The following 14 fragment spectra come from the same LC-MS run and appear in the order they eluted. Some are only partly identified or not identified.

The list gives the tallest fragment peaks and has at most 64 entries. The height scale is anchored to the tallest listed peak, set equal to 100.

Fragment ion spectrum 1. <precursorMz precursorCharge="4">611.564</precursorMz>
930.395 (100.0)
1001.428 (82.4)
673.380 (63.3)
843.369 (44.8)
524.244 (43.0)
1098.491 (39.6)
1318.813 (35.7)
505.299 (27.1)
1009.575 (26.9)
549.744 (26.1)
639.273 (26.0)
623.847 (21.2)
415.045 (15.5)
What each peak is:
  505.299 b11^2
  524.244 y4
  549.744 y10^2
  639.273 y5
  673.380 b15^2
  843.369 y7
  930.395 y8
  1001.428 y9
  1009.575 b11
  1098.491 y10
Best match: AQGKKPTGLGAPPAAPASGFDGYER
Confidence in the match: fairly confident
Molecular formula: C108H167N31O34 | Monoisotopic mass: 2442.2292 Da

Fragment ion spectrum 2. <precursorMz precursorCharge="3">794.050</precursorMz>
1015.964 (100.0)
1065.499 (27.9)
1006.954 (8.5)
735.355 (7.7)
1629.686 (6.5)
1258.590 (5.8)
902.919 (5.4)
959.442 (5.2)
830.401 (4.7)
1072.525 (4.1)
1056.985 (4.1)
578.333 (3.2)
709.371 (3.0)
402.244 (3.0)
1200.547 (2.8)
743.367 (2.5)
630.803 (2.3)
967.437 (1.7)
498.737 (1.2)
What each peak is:
  402.244 y3
  735.355 y11^2
  902.919 y14^2
  967.437 y15^2
  1006.954 y16-H2O^2
  1015.964 y16^2
  1056.985 y17-NH3^2
  1065.499 y17^2
Best match: IHVPEGYDYELYNRNDINR
Confidence in the match: fairly confident
Molecular formula: C105H154N30O34 | Monoisotopic mass: 2379.1244 Da

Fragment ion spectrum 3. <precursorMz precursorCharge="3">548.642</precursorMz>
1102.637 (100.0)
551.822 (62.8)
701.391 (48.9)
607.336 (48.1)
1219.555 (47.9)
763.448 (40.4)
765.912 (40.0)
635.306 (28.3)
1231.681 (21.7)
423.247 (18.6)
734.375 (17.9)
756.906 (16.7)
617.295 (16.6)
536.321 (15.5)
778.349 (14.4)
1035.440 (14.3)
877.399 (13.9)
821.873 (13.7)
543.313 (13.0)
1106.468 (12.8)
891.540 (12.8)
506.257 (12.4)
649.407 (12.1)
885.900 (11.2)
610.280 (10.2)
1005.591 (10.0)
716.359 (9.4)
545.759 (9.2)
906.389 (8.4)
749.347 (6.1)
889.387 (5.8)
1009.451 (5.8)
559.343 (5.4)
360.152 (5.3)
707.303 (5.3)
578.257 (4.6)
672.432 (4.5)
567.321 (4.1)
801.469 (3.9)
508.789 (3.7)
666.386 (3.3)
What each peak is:
  536.321 y4
  543.313 y9-NH3^2
  551.822 y9^2
  607.336 y10-H2O^2
  649.407 y5
  701.391 y12^2
  756.906 y13-H2O^2
  763.448 y6
  765.912 y13^2
  891.540 y7
  1005.591 y8
  1102.637 y9
  1231.681 y10
Best match: IEAVEPNKNLITFR
Confidence in the match: confident
Molecular formula: C74H122N20O22 | Monoisotopic mass: 1642.9043 Da

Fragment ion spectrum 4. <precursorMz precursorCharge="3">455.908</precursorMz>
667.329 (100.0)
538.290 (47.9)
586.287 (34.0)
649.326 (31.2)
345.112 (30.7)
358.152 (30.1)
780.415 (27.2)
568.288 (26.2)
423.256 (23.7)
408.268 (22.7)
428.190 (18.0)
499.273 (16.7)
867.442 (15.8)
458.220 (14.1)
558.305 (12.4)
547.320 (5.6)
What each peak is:
  423.256 y3
  499.273 b4
  538.290 y4
  568.288 b5-H2O
  649.326 y5-H2O
  667.329 y5
  780.415 y6
  867.442 y7
Best match: KLPC[+57.0215]SLEDLYK
Confidence in the match: confident
Molecular formula: C61H100N14O19S | Monoisotopic mass: 1364.7010 Da

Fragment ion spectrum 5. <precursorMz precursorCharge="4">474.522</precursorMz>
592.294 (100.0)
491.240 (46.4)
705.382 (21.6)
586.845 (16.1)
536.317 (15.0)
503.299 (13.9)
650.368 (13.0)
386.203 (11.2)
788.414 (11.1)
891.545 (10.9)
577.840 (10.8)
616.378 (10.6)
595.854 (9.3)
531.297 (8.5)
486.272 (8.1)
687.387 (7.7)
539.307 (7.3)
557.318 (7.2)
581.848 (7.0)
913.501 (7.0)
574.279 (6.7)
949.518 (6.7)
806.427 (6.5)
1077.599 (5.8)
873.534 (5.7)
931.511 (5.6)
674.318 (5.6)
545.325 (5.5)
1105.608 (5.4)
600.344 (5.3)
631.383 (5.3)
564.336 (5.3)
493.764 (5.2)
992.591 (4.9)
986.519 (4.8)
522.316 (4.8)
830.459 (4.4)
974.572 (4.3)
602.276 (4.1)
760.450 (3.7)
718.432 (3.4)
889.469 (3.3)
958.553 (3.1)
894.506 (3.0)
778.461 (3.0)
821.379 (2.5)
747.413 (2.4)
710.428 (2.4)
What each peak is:
  386.203 y3-H2O
  486.272 b4-NH3
  491.240 y4
  493.764 y9-H2O^2
  503.299 b4
  536.317 b9-H2O^2
  545.325 b9^2
  574.279 y5-H2O
  586.845 b10-H2O^2
  592.294 y5
  595.854 b10^2
  616.378 b5
  705.382 y6
  788.414 y7-H2O
  806.427 y7
  873.534 b7-H2O
  889.469 y8-H2O
  891.545 b7
  986.519 y9-H2O
Best match: IKFNIKFPTTLTSEQK
Confidence in the match: fairly confident
Molecular formula: C88H143N21O25 | Monoisotopic mass: 1894.0564 Da

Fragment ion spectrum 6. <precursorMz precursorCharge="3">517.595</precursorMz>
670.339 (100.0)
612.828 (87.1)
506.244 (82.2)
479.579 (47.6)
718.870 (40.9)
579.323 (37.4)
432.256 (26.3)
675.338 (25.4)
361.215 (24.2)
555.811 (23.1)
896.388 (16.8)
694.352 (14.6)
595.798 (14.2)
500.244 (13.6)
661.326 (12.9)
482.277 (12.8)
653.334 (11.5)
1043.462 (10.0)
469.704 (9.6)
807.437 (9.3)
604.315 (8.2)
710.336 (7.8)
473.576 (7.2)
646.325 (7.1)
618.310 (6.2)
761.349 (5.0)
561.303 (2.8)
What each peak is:
  361.215 y3
  432.256 y4
  479.579 y12^3
  482.277 y8^2
  555.811 y9^2
  561.303 y5-H2O
  579.323 y5
  604.315 y10-NH3^2
  612.828 y10^2
  661.326 y11-H2O^2
  670.339 y11^2
  694.352 y6
  718.870 y12^2
  807.437 y7
Best match: NPDNFRLDFAVSR
Confidence in the match: confident
Molecular formula: C68H103N21O21 | Monoisotopic mass: 1549.7637 Da

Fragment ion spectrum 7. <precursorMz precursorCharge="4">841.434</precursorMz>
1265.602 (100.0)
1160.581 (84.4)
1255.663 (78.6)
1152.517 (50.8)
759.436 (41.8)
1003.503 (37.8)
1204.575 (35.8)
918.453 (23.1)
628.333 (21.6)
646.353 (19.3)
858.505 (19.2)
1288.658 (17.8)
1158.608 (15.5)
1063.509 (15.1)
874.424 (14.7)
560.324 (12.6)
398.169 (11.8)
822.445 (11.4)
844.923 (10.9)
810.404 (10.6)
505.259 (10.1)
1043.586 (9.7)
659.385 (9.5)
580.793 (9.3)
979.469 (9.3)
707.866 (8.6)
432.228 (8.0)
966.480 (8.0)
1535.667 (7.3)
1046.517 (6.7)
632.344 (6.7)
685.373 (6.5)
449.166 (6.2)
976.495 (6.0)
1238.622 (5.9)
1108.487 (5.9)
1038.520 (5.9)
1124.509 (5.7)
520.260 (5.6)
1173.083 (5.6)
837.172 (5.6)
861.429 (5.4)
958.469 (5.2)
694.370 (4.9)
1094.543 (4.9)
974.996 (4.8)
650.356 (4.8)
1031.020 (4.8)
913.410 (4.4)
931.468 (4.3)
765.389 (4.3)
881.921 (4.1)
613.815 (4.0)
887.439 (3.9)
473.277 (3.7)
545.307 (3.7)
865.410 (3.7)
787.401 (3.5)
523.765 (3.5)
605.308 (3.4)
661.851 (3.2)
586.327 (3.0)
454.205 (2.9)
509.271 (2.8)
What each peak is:
  449.166 int(FDAD)
  505.259 y5
  520.260 b5-NH3
  580.793 y12^2
  613.815 b11-H2O^2
  632.344 b6-H2O
  650.356 b6
  685.373 y14-H2O^2
  694.370 y14^2
  707.866 b13^2
  787.401 y16^2
  837.172 parent-NH3^4
  844.923 y17^2
  918.453 y18^2
  958.469 y10-H2O
  966.480 y19-NH3^2
  974.996 y19^2
  976.495 y10
  979.469 b18-H2O^2
  1003.503 y20^2
  1038.520 b9-H2O
  1046.517 y11-NH3
  1063.509 y11
  1160.581 y12
  1288.658 y13
Best match: QASHLLKYDSTLGIFDADVKPSGETAISVDGK
Confidence in the match: fairly confident
Molecular formula: C148H236N38O51 | Monoisotopic mass: 3361.7042 Da

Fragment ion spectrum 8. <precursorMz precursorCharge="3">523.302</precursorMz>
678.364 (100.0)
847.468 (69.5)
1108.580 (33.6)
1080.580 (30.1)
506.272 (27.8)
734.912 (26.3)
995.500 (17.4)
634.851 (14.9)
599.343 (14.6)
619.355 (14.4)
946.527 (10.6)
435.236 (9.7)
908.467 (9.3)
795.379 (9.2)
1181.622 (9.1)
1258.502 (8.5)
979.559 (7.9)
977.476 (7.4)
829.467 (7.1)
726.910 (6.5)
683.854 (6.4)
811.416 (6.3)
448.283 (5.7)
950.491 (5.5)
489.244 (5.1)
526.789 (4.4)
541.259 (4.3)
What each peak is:
  448.283 y4
  599.343 y10^2
  634.851 y11^2
  678.364 y12^2
  734.912 y13^2
  979.559 y8
Best match: VLSAFAFRDISLTK
Confidence in the match: fairly confident
Molecular formula: C73H118N18O20 | Monoisotopic mass: 1566.8770 Da

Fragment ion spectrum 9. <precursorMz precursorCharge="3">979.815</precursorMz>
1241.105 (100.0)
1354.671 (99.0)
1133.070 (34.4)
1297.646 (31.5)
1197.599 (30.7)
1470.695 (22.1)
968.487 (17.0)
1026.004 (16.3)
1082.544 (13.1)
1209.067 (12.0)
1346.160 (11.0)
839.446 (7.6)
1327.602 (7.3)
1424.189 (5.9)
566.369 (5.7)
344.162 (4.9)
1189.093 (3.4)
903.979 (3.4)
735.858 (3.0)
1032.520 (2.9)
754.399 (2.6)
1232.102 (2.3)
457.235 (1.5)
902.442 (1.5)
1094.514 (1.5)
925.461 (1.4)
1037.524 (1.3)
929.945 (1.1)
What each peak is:
  344.162 b3
  457.235 b4
  754.399 y13^2
  839.446 y15^2
  903.979 y16^2
  968.487 y17^2
  1026.004 y18^2
  1082.544 y19^2
  1133.070 y20^2
  1189.093 y21-NH3^2
  1197.599 y21^2
  1232.102 y22-H2O^2
  1241.105 y22^2
  1297.646 y23^2
  1346.160 y24-NH3^2
  1354.671 y24^2
Best match: TQNLSETIDEEGLGRVSSEAQEYILR
Confidence in the match: fairly confident
Molecular formula: C123H201N35O48 | Monoisotopic mass: 2936.4363 Da

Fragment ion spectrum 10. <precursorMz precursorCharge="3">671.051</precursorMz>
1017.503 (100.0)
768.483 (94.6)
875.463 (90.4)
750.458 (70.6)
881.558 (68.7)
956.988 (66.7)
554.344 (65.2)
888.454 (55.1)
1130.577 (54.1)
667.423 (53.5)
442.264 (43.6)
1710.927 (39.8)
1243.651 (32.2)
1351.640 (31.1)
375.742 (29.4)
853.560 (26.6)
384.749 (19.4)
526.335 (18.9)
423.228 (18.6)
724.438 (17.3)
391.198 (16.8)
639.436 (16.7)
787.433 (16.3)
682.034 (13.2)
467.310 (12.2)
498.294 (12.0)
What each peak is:
  375.742 b7-H2O^2
  423.228 y3
  554.344 b5
  667.423 b6
  750.458 b7-H2O
  768.483 b7
  853.560 a8
  881.558 b8
  888.454 y7
  1017.503 y8
  1130.577 y9
  1243.651 y10
Best match: RNGLLITLLETNHLFEK
Confidence in the match: fairly confident
Molecular formula: C91H151N25O26 | Monoisotopic mass: 2010.1262 Da

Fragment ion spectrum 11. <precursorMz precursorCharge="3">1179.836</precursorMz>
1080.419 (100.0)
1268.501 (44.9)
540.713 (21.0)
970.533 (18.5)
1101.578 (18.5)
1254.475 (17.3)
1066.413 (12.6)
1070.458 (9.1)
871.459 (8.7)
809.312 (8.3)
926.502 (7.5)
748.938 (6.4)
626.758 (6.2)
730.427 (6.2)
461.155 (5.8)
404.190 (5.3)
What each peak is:
  404.190 y4
  809.312 y8
  871.459 b8
  970.533 b9
  1066.413 y10
  1080.419 y21^2
  1254.475 y12
Best match: TPLGVFQQVM[+15.9949]TC[+57.0215]SSC[+57.0215]NGTGEISTPC[+57.0215]GTC[+57.0215]SGDGR
Confidence in the match: tentative

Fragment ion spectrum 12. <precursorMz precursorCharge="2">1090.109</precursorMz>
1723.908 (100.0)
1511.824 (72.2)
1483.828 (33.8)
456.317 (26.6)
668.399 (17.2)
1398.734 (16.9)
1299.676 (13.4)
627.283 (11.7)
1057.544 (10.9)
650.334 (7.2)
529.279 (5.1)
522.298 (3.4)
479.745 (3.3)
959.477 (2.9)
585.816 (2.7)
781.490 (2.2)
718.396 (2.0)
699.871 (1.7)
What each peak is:
  456.317 y4
  479.745 b10^2
  529.279 b11^2
  585.816 b12^2
  627.283 b7
  650.334 b13^2
  668.399 y6
  699.871 b14^2
  781.490 y7
  1057.544 b11
  1299.676 b13
  1398.734 b14
  1483.828 a15
  1511.824 b15
  1723.908 b17
Best match: RGGSPGDLFAVIEVIPDPVLK
Confidence in the match: fairly confident
Molecular formula: C100H163N25O29 | Monoisotopic mass: 2178.2049 Da

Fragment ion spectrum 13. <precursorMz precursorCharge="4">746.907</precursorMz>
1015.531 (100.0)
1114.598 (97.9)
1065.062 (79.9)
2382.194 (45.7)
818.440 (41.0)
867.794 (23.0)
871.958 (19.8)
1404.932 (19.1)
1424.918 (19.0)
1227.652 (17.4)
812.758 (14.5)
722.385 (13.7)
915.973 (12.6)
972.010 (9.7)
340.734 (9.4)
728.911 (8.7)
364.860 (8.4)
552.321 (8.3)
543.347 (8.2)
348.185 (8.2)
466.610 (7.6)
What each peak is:
  722.385 y12^2
  818.440 y22^3
  871.958 y15^2
  972.010 y17^2
  1015.531 y18^2
  1065.062 y19^2
  1114.598 y20^2
Best match: AISLFPQVVSLSDAIEDDGKRLENLVR
Confidence in the match: fairly confident
Molecular formula: C131H218N36O43 | Monoisotopic mass: 2983.5978 Da

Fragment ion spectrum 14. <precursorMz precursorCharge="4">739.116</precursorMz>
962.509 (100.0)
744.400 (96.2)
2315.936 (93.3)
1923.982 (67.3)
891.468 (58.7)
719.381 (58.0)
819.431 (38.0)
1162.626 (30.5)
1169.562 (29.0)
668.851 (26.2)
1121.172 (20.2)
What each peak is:
  668.851 y12^2
  719.381 y13^2
  744.400 y6
  819.431 y15^2
  891.468 y7
  962.509 y8
  1162.626 y10
  1169.562 b11
Best match: TKLSFGSFDADFSITSSTVAFPQSEKR
Confidence in the match: fairly confident
Molecular formula: C132H201N33O44 | Monoisotopic mass: 2952.4505 Da

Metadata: The origin of the sample is Arabidopsis thaliana. Recorded for this sample: material: rosette leaf, StrepTactin affinity eluate. The sample was digested using trypsin. Acquired on Q Exactive.